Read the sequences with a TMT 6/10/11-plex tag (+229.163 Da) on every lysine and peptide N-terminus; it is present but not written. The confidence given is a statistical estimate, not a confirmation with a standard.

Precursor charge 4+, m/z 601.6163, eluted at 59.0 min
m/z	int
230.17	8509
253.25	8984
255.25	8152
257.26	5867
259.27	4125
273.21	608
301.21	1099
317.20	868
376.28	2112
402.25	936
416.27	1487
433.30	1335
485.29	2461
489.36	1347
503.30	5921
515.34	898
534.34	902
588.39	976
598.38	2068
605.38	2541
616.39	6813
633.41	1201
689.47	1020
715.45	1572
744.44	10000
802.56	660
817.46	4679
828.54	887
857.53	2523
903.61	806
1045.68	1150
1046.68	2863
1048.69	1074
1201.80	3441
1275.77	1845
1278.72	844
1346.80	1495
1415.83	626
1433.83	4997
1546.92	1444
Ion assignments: 744.44 = b5, 230.17 = intact tag, 616.39 = b4, 503.30 = b3, 1433.83 = y10, 817.46 = y6, 605.38 = y4, 857.53 = b6, 485.29 = b3-H2O, 376.28 = y1, 598.38 = b4-H2O, 1275.77 = y8, 1346.80 = y9, 416.27 = b2, 1546.92 = y11, 433.30 = y2, 588.39 = a4, 534.34 = y3, 317.20 = b1, 1415.83 = y10-H2O
Candidates:
1. SVSLQLISATKPDATGK, 99%
Mods: only the fixed ones | Formula: C98[13C]12H190N23[15N]3O32 | Theoretical neutral mass: 2402.4353 Da | Share of listed intensity explained: 57% | Stretches of unproven order: T10-K11, P12-D13

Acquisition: Organism of origin: Lathyrus oleraceus subsp. oleraceus. Sample details: material: seed protein isolate. The digestion used trypsin. The mass spectrometer used for acquisition was Q Exactive.